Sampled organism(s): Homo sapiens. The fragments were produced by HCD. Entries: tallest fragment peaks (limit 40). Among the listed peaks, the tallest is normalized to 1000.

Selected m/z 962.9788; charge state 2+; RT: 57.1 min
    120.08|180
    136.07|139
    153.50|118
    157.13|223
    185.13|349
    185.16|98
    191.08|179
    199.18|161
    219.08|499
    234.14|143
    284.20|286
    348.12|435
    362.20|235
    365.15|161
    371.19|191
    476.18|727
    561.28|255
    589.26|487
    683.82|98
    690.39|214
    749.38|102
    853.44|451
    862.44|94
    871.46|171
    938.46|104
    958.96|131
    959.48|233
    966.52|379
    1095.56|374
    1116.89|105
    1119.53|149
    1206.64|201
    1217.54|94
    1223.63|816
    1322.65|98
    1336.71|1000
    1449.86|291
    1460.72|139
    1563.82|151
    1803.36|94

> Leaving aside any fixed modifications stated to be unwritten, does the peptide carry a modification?
Yes, it carries oxidation on M1.

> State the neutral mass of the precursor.
The calculation (m/z − 1.00728) × 2 returns 1923.943 Da.

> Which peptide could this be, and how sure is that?
M(+15.99)AEQIIQEIYSQIQSK [0.99]

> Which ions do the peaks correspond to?
immonium Y = 136.07 | a(2) = 191.08 | b(2) = 219.08 | y(2) = 234.14 | b(3) = 348.12 | y(3) = 362.20 | int. EQI = 371.19 | b(4) = 476.18 | b(5) = 589.26 | y(7) = 853.44 | y(8) = 966.52 | y(9) = 1095.56 | y(10) = 1223.63 | y(11) = 1336.71

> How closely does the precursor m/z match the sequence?
The calculated value is m/z 962.9879, and the resulting error is -9.4 ppm.